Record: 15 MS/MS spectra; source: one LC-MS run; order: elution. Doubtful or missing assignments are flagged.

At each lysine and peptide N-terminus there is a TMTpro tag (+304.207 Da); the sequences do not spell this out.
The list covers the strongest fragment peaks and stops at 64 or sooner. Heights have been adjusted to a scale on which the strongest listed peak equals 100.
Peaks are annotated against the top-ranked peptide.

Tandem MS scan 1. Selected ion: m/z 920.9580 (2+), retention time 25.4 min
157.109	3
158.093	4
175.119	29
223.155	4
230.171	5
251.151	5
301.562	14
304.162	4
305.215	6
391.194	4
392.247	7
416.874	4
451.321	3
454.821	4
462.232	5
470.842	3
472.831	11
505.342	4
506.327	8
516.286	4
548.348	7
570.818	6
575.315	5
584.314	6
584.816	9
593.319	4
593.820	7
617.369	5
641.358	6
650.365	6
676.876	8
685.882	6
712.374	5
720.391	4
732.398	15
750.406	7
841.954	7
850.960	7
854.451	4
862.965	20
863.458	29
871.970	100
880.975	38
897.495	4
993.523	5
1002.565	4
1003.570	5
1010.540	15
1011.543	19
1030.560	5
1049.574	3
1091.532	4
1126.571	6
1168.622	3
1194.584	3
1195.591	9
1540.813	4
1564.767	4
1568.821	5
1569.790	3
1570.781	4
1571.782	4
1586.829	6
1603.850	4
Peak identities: y1 at 175.119, y2 at 304.162, y3 at 391.194, y4 at 462.232, y5 at 575.315, y6 at 712.374, y9 at 1010.540, b1 at 392.247, b2 at 548.348, y1-H2O at 157.109, y1-NH3 at 158.093, y11-H3PO4 at 1194.584, b3-H3PO4 at 617.369, b4-H3PO4 at 732.398, b7-H3PO4 at 1030.560, b8-H3PO4(2+) at 584.314, intact tag at 305.215, b8-H3PO4(2+) 13C at 584.816, y9 13C at 1011.543, y11-H3PO4 13C at 1195.591
First choice: SRS[Phospho]DNALHLASER isolated at M+1 (99%)

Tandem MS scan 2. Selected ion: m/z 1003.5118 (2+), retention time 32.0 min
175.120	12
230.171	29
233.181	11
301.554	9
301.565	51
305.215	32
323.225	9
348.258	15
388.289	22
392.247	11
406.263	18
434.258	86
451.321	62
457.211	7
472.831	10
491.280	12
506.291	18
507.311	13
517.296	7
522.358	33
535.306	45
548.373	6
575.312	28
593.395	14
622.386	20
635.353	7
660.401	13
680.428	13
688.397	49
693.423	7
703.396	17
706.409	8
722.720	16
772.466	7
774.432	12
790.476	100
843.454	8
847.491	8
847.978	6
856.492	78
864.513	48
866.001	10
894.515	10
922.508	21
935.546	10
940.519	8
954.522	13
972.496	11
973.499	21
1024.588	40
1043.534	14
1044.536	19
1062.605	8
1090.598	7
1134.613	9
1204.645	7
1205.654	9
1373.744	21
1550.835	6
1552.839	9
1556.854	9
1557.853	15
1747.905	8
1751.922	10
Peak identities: y1 at 451.321, y2 at 522.358, y3 at 593.395, y4 at 680.428, y6 at 864.513, y7 at 935.546, b1 at 434.258, b2 at 535.306, b4 at 703.396, b5 at 774.432, y6-NH3 at 847.491, y10-H3PO4 at 1204.645, b2-H2O at 517.296, b6-H3PO4 at 843.454, b7-H3PO4 at 972.496, b8-H3PO4 at 1043.534, a1 at 406.263, a2 at 507.311, intact tag at 305.215, b7-H3PO4 13C at 973.499, b8-H3PO4 13C at 1044.536, y10-H3PO4 13C at 1205.654
First choice: ETPAAS[Phospho]EAPSSAAK isolated at M+1 (99%)

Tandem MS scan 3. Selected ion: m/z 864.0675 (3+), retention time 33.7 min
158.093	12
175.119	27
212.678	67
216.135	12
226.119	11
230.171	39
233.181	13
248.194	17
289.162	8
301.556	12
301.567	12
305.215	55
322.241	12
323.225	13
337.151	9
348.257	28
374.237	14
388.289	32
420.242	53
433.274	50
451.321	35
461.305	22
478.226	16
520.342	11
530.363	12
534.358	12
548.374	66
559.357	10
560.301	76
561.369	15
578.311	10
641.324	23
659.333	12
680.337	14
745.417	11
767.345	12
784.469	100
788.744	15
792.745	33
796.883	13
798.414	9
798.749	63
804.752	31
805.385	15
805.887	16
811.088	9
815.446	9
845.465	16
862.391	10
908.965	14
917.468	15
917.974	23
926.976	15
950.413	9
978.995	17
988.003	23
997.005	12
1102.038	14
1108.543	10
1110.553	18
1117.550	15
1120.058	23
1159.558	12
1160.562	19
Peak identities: y1 at 175.119, y5 at 559.357, y8 at 784.469, b1 at 420.242, y1-NH3 at 158.093, y12-H3PO4(2+) at 578.311, y19-H3PO4(2+) at 917.468, b3-H3PO4 at 560.301, b12-H3PO4(2+) at 767.345, int PGA at 226.119, intact tag at 305.215, y19-H3PO4(2+) 13C at 917.974
First choice: DAS[Phospho]PGRGSHSQS[Phospho]SSPGALTLGR isolated at M+1 (25%); else DAS[Phospho]PGRGSHSQSSS[Phospho]PGALTLGR isolated at M+1 (15%); else DAS[Phospho]PGRGS[Phospho]HSQSSSPGALTLGR isolated at M+1 (10%); else DAS[Phospho]PGRGSHS[Phospho]QSSSPGALTLGR isolated at M+1 (10%)
The peaks do not settle the modification site.

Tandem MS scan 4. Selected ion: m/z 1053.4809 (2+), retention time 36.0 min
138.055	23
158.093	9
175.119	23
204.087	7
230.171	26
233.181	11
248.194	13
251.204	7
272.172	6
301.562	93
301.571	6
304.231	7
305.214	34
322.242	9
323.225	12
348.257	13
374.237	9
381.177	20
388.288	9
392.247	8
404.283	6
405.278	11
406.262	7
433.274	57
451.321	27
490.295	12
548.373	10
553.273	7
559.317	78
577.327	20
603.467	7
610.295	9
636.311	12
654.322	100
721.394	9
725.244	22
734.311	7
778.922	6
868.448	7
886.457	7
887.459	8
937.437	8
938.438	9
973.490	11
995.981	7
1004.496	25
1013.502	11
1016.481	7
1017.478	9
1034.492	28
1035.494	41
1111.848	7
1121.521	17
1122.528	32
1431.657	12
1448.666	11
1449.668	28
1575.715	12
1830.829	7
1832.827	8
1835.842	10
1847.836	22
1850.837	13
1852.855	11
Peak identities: y1 at 175.119, y5 at 553.273, y6 at 654.322, y9 at 937.437, y10 at 1034.492, y11 at 1121.521, b1 at 433.274, b2 at 490.295, b3 at 577.327, y1-NH3 at 158.093, y6-H2O at 636.311, y10-H2O at 1016.481, b3-H2O at 559.317, b6-H3PO4 at 886.457, b7-H3PO4 at 973.490, a1 at 405.278, int PPAD at 381.177, intact tag at 305.214, b6-H3PO4 13C at 887.459, y9 13C at 938.438, y10-H2O 13C at 1017.478, y10 13C at 1035.494, y11 13C at 1122.528
First choice: QGSPT[Phospho]Q[Deamidated]SPPADTSFGSR isolated at M+1 (90%)

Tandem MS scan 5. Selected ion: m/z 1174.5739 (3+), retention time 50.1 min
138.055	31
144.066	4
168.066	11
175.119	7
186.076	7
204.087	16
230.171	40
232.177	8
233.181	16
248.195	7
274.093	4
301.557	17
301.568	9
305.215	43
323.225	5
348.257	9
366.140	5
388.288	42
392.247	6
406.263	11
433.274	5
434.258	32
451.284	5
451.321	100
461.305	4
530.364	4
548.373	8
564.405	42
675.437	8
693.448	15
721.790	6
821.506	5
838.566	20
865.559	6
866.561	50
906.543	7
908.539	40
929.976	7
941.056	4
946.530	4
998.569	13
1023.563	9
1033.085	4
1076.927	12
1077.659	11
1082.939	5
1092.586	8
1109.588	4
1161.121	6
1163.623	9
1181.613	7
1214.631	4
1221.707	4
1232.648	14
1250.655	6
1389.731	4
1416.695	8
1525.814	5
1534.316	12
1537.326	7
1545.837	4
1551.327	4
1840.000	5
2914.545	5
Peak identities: y1 at 451.321, y2 at 564.405, y3 at 693.448, y4 at 821.506, y5 at 908.539, y6 at 1023.563, b1 at 434.258, b2 at 866.561, b4 at 1077.659, b6 at 1221.707, b9(2+) at 906.543, y3-H2O at 675.437, y7-H3PO4 at 1092.586, y8-H3PO4 at 1163.623, b10-H3PO4(2+) at 941.056, b11-H3PO4(2+) at 998.569, a1 at 406.263, a2 at 838.566, int KP at 530.364, intact tag at 305.215
First choice: EKPNSGGTKS[Phospho]DS[Phospho]AS[Phospho]DSQEIK (65%); else EKPNSGGT[Phospho]KSDS[Phospho]AS[Phospho]DSQEIK (25%); else EKPNS[Phospho]GGTKSDS[Phospho]AS[Phospho]DSQEIK (5%)
The peaks do not settle the modification site.

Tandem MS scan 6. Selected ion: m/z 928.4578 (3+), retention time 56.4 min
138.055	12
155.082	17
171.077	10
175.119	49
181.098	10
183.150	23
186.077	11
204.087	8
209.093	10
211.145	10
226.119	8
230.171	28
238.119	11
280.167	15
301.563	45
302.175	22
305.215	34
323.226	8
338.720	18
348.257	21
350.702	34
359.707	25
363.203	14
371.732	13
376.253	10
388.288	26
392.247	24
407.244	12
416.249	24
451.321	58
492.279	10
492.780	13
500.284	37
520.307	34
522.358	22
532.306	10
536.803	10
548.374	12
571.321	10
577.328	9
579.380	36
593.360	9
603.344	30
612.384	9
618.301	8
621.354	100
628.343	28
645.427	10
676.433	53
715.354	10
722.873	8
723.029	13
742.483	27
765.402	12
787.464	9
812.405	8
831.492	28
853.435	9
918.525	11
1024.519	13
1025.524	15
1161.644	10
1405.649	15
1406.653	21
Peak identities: y1 at 175.119, y4 at 500.284, y5 at 571.321, y6 at 628.343, y7 at 765.402, y10 at 1024.519, b1 at 392.247, b2 at 520.307, b3 at 621.354, b5 at 831.492, b6 at 918.525, b3-H2O at 603.344, a3 at 593.360, int GAP at 226.119, intact tag at 305.215, y10 13C at 1025.524
First choice: SQTPLST[Phospho]AAVSSQDTASHGAPLDR isolated at M+2 (45%); else SQTPLSTAAVS[Phospho]SQDTASHGAPLDR isolated at M+2 (20%); else SQTPLSTAAVSS[Phospho]QDTASHGAPLDR isolated at M+2 (20%)
The peaks do not settle the modification site.

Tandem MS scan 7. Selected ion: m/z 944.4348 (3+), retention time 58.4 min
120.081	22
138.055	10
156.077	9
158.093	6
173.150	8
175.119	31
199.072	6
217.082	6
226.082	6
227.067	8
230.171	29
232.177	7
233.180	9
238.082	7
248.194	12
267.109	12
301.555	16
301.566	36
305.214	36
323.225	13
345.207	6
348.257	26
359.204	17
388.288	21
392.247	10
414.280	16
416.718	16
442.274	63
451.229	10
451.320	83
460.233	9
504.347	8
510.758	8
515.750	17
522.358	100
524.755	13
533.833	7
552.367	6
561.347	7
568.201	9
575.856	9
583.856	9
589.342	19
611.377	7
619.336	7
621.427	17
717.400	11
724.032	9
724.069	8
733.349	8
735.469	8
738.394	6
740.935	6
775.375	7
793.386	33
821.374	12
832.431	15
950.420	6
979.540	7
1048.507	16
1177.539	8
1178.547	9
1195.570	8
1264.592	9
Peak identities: y1 at 451.320, y2 at 522.358, y3 at 621.427, y4 at 735.469, y6 at 979.540, b1 at 442.274, b2 at 589.342, b3 at 717.400, b3(2+) at 359.204, b4 at 832.431, b4(2+) at 416.718, b5(2+) at 460.233, b6 at 1048.507, b6(2+) at 524.755, b7 at 1195.570, y2-H2O at 504.347, b5-H2O(2+) at 451.229, b6-H2O(2+) at 515.750, b7-NH3 at 1178.547, b8-H3PO4 at 1264.592, a1 at 414.280, a2 at 561.347, int SE-H2O at 199.072, int SE at 217.082, Imm-F at 120.081, intact tag at 305.214
First choice: HFQDSEFS[Phospho]SSQGEDENVAK isolated at M+2 (35%); else HFQDSEFSSS[Phospho]QGEDENVAK isolated at M+2 (30%); else HFQDSEFSS[Phospho]SQGEDENVAK isolated at M+2 (30%)
The peaks do not settle the modification site.

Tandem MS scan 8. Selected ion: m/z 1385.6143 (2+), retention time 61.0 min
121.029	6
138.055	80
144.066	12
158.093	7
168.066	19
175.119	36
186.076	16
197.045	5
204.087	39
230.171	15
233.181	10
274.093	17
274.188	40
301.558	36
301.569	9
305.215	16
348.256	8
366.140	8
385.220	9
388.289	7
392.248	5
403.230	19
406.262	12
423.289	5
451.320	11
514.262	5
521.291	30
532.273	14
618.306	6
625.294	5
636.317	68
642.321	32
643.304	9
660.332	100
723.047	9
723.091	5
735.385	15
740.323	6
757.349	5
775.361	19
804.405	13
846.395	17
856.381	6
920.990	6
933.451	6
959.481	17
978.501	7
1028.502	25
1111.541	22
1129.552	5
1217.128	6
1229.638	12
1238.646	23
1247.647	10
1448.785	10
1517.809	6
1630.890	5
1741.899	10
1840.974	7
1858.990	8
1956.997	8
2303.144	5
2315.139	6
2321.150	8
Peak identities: y1 at 175.119, y2 at 274.188, y3 at 403.230, y4 at 532.273, y5 at 660.332, y6 at 775.361, y7 at 846.395, y8 at 959.481, b1 at 406.262, b2 at 521.291, b3 at 636.317, b4 at 735.385, y1-NH3 at 158.093, y3-H2O at 385.220, y4-H2O at 514.262, y5-H2O at 642.321, y5-NH3 at 643.304, y6-H2O at 757.349, y9-H3PO4 at 1028.502, b3-H2O at 618.306, b5-H3PO4 at 804.405, b6-H3PO4 at 933.451, intact tag at 305.215
First choice: TDDVS[Phospho]EKT[Phospho]S[Phospho]LADQEEVR (98%)

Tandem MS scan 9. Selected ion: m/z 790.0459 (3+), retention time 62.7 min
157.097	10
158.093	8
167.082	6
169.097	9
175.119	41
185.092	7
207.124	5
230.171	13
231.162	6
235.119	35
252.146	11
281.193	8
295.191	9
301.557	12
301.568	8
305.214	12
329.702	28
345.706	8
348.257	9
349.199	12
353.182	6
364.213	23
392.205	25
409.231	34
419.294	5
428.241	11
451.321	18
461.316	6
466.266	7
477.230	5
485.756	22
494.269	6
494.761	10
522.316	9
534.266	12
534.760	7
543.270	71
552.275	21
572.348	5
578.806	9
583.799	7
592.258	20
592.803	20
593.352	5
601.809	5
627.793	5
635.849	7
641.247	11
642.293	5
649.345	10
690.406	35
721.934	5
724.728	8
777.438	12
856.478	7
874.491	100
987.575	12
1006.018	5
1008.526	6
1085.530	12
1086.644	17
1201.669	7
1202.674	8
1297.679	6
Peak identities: y1 at 175.119, y3 at 409.231, y4 at 522.316, y5 at 593.352, y6 at 690.406, y6(2+) at 345.706, y7 at 777.438, y8 at 874.491, y9 at 987.575, y10 at 1086.644, y11 at 1201.669, b1 at 461.316, b1(2+) at 231.162, b2(2+) at 295.191, b7(2+) at 641.247, y1-NH3 at 158.093, y3-NH3 at 392.205, y8-H2O at 856.478, b2-NH3 at 572.348, b3-H3PO4(2+) at 329.702, b5-H3PO4(2+) at 477.230, b7-H3PO4(2+) at 592.258, int PS-CO at 157.097, int PS-H2O at 167.082, int PA at 169.097, int PS at 185.092, int PH-CO at 207.124, int PH at 235.119, int PSPA at 353.182, int PSPAL at 466.266, intact tag at 305.214, y11 13C at 1202.674
First choice: RQS[Phospho]S[Phospho]QDDVLPSPALPHR isolated at M+1 (99%)

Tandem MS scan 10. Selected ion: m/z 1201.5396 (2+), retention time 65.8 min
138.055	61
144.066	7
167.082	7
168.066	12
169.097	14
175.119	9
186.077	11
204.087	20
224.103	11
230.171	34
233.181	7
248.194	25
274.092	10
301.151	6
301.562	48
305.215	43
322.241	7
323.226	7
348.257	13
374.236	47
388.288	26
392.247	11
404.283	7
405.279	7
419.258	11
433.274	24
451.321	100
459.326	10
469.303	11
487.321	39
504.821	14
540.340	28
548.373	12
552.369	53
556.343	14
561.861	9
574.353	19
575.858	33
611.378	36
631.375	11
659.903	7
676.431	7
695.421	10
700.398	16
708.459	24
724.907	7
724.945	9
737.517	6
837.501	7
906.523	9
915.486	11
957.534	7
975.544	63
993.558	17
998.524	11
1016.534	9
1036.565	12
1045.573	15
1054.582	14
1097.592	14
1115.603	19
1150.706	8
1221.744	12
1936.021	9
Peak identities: y1 at 451.321, y2 at 552.369, y4 at 708.459, y5 at 837.501, y6-H3PO4 at 906.523, y7-H3PO4 at 993.558, b2-H3PO4 at 487.321, b3-H3PO4 at 574.353, b4-H3PO4 at 631.375, intact tag at 305.215
First choice: S[Phospho]LSGS[Phospho]TNTVSS[Phospho]EGVTK (25%); else S[Phospho]LSGST[Phospho]NTVSS[Phospho]EGVTK (20%); else S[Phospho]LSGSTNT[Phospho]VSS[Phospho]EGVTK (10%)
The peaks do not settle the modification site.

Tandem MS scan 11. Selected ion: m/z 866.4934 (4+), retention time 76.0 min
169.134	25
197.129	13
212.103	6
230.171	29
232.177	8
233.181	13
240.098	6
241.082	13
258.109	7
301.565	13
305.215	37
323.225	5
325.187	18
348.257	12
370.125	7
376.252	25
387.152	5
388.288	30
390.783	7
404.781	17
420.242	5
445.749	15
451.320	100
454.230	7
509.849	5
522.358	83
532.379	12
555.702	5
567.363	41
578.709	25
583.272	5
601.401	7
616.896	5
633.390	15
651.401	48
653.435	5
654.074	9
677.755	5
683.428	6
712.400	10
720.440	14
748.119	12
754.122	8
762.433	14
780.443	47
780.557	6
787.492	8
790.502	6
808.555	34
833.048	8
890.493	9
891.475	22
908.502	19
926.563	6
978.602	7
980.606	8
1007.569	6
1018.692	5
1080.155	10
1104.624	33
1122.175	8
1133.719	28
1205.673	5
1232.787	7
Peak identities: y1 at 451.320, y2 at 522.358, y3 at 651.401, y4 at 780.443, y5 at 908.502, y6 at 1007.569, y7 at 1104.624, y8 at 1205.673, b1 at 376.252, b2 at 808.555, b2(2+) at 404.781, b4 at 1018.692, b4(2+) at 509.849, b5 at 1133.719, b5(2+) at 567.363, b6 at 1232.787, b6(2+) at 616.896, b7(2+) at 833.048, b7(3+) at 555.702, y3-H2O at 633.390, y4-H2O at 762.433, y5-H2O at 890.493, y5-NH3 at 891.475, y5-H2O(2+) at 445.749, b10-H3PO4(2+) at 980.606, b12-H3PO4(2+) at 1080.155, a1 at 348.257, a2 at 780.557, int PV-CO at 169.134, int PV at 197.129, int QE-H2O at 240.098, int QE at 258.109, int PVQ at 325.187, int QEE at 387.152, int PVQE at 454.230, int VK at 532.379, int PVQEE at 583.272, intact tag at 305.215
First choice: AKPLDVKS[Phospho]PEAQTPVQEEAK isolated at M+1 (99%)

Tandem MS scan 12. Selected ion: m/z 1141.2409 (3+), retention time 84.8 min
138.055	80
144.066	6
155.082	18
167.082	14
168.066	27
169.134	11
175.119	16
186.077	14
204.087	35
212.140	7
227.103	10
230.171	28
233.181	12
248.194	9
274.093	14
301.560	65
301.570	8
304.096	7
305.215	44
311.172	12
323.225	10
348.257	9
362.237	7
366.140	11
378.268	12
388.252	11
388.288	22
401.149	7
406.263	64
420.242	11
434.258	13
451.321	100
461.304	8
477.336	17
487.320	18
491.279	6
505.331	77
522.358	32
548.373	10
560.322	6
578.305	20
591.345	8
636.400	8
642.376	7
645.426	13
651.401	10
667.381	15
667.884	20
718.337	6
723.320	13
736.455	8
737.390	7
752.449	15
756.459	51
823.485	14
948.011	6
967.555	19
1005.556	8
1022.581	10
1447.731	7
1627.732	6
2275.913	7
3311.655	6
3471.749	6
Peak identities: y1 at 451.321, y2 at 522.358, y3 at 651.401, y4 at 752.449, y5 at 823.485, y7 at 1022.581, b1 at 406.263, b2 at 505.331, y7-NH3 at 1005.556, b2-H2O at 487.320, b5-H3PO4 at 756.459, a1 at 378.268, a2 at 477.336, intact tag at 305.215
First choice: TVPAT[Phospho]PPRTGS[Phospho]PLTVATGNDQAATEAK isolated at M+2 (50%); else TVPAT[Phospho]PPRTGSPLTVAT[Phospho]GN[Deamidated]DQAATEAK isolated at M+1 (10%); else TVPAT[Phospho]PPRTGSPLTVAT[Phospho]GNDQAATEAK isolated at M+2 (10%); else TVPAT[Phospho]PPRTGSPLT[Phospho]VATGNDQAATEAK isolated at M+2 (10%)

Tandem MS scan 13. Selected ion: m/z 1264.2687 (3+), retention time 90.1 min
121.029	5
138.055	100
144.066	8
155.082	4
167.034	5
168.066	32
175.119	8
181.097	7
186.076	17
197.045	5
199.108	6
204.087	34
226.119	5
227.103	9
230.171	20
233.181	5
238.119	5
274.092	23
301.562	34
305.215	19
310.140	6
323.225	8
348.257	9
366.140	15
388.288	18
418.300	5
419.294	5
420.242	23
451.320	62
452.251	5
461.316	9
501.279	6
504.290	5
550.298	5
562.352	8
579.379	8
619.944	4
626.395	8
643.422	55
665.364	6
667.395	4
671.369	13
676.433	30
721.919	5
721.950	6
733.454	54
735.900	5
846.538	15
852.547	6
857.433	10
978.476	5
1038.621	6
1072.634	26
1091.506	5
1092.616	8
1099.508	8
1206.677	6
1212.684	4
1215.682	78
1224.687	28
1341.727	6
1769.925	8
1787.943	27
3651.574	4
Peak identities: y1 at 451.320, y2 at 579.379, y3 at 676.433, y4 at 733.454, y5 at 846.538, y7 at 1072.634, b1 at 420.242, b2 at 852.547, b3 at 1038.621, b6 at 1341.727, b6(2+) at 671.369, b9(2+) at 857.433, y2-NH3 at 562.352, y9-H3PO4 at 1212.684, b14-H3PO4(2+) at 1099.508, intact tag at 305.215
First choice: DKWSTDQEDGS[Phospho]DQDLAGT[Phospho]PELGPQK isolated at M+1 (99%)

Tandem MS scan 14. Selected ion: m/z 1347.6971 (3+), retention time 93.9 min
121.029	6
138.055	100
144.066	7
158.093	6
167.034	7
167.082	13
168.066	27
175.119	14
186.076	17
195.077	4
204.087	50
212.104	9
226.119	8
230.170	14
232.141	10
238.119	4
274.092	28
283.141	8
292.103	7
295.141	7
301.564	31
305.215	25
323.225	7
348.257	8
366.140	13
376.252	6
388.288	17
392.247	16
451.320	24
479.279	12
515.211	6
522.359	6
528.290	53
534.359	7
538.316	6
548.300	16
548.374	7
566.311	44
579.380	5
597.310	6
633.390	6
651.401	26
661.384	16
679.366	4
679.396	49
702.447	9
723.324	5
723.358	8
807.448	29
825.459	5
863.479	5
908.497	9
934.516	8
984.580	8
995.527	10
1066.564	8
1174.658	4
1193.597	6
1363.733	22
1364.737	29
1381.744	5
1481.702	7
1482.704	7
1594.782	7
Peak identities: y1 at 175.119, y2 at 232.141, y5 at 528.290, b1 at 392.247, b2 at 479.279, b3 at 566.311, b4 at 679.396, b6 at 863.479, b7 at 934.516, b10 at 1193.597, b13 at 1481.702, b14 at 1594.782, y1-NH3 at 158.093, y6-H3PO4 at 597.310, y8-H3PO4 at 807.448, y9-H3PO4 at 908.497, y10-H3PO4 at 995.527, y11-H3PO4 at 1066.564, y14-H3PO4 at 1363.733, b3-H2O at 548.300, b4-H2O at 661.384, a3 at 538.316, a4 at 651.401, int PNA at 283.141, int PSASGD at 515.211, int PATK at 702.447, intact tag at 305.215, y14-H3PO4 13C at 1364.737, b13 13C at 1482.704
First choice: SSSLPSASGDSSNLPNAPATKPSIASTPLS[Phospho]PQAGR isolated at M+2 (70%); else SSSLPSASGDSSNLPNAPATKPSIAST[Phospho]PLSPQAGR isolated at M+2 (30%)
The peaks do not settle the modification site.

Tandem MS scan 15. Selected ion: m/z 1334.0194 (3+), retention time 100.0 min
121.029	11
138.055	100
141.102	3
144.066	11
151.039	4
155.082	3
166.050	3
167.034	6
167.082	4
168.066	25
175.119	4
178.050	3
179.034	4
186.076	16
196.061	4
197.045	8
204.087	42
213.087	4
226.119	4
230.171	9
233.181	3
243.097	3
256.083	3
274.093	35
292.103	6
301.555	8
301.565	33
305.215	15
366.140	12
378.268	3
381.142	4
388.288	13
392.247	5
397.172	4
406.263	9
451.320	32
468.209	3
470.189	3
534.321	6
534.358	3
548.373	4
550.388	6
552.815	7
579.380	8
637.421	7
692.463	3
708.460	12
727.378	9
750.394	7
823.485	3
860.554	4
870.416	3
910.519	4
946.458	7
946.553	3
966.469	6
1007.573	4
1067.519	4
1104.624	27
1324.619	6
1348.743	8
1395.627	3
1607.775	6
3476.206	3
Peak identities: y1 at 451.320, y2 at 550.388, y3 at 637.421, y4 at 708.460, y5 at 823.485, y6 at 910.519, y7 at 1007.573, y8 at 1104.624, y8(2+) at 552.815, y10 at 1348.743, b1 at 406.263, b2 at 534.321, b4 at 750.394, b6 at 966.469, b7 at 1067.519, b9 at 1324.619, b12-H3PO4 at 1607.775, a1 at 378.268, int PPSD at 397.172, int PPSDA at 468.209, int PSEVTK at 946.553, intact tag at 305.215
First choice: TQSESETQESLT[Phospho]PSEVTKPFPPSDASVK isolated at M+1 (65%); else TQSESETQES[Phospho]LTPSEVTKPFPPSDASVK isolated at M+1 (15%); else TQSESETQESLTPS[Phospho]EVTKPFPPSDASVK isolated at M+1 (10%); else TQSESETQESLTPSEVT[Phospho]KPFPPSDASVK isolated at M+1 (5%)
The peaks do not settle the modification site.

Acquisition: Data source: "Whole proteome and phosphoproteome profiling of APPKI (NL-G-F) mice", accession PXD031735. The sample comes from Mus musculus. Enzymatic digestion was performed using trypsin. Instrument and fragmentation method: Q Exactive HF, HCD.